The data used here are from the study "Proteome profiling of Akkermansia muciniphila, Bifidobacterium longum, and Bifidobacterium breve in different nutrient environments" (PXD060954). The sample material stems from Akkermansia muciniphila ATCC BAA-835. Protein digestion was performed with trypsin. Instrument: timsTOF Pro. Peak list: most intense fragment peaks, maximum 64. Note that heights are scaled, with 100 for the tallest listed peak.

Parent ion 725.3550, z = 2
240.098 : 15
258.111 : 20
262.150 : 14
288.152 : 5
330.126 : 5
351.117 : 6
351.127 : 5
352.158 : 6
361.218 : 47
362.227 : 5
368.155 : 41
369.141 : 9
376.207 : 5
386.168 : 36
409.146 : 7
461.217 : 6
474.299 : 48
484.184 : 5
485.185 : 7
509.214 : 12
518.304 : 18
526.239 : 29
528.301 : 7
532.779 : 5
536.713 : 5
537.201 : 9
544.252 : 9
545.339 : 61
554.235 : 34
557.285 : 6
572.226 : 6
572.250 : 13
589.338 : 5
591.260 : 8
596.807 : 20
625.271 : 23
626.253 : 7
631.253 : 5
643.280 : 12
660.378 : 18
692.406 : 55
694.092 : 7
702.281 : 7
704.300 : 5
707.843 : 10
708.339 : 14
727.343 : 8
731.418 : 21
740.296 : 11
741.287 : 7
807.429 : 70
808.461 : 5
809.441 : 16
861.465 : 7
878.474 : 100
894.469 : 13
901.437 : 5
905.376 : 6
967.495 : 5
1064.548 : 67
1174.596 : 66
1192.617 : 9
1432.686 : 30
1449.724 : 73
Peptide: EQQWADFAIVSR
Confidence: 99%
Could also be: none
Mods: none
Monoisotopic mass: 1448.7048 Da
Precursor mass error: -6.5 ppm
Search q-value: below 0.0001
Source protein: Ribonuclease R (rnr, B2UQL2)
Marked peaks: 240.098 = b2-H2O, 258.111 = b2, 262.150 = y2, 361.218 = y3, 368.155 = b3-H2O, 369.141 = b3-NH3, 386.168 = b3, 474.299 = y4, 532.779 = y9++, 544.252 = a4, 545.339 = y5, 554.235 = b4-H2O, 572.250 = b4, 596.807 = y10++, 625.271 = b5-H2O, 626.253 = b5-NH3, 643.280 = b5, 692.406 = y6, 740.296 = b6-H2O, 741.287 = b6-NH3, 807.429 = y7, 878.474 = y8, 905.376 = b7, 1064.548 = y9, 1174.596 = y10-H2O, 1192.617 = y10